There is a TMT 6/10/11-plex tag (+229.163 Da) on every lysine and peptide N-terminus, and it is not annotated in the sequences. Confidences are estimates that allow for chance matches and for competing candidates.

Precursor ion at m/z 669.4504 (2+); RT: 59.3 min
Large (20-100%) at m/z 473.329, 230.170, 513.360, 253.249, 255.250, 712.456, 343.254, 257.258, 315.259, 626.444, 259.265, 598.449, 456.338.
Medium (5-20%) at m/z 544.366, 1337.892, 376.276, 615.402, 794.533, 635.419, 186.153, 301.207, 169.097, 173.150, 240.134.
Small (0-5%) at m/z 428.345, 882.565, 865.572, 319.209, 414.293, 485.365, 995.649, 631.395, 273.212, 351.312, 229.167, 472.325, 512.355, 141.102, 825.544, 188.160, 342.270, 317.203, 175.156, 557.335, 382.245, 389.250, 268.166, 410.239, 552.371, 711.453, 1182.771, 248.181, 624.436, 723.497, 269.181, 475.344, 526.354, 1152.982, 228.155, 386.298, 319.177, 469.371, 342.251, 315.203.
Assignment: IIGIPAAPK
Conf.: 99%
Modified residues: only the fixed ones
Calculated mass: 1336.8848 Da
Share of listed intensity explained: 66%
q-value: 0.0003
Measured neutral mass: 1336.886 Da
Order taken from the database: none
Peak labels: internal-PA-CO (141.102) | internal-PA (169.097) | tag ion (230.170) | internal-PAA (240.134) | internal-GIP (268.166) | a1 (315.259) | b1 (343.254) | y1 (376.276) | a2 (428.345) | b2 (456.338) | y2 (473.329) | a3 (485.365) | b3 (513.360) | y3-H2O (526.354) | y3 (544.366) | a4 (598.449) | y4 (615.402) | b4 (626.444) | y5 (712.456) | b5 (723.497) | b6 (794.533) | y6 (825.544) | b7 (865.572) | y7 (882.565) | y8 (995.649) | prec (1337.892)

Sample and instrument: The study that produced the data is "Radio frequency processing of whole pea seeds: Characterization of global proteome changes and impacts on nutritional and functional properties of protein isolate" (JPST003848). The biological material was derived from Lathyrus oleraceus subsp. oleraceus. Conditions of this sample: material: seed protein isolate. Proteins were proteolysed with trypsin. Measured on Q Exactive.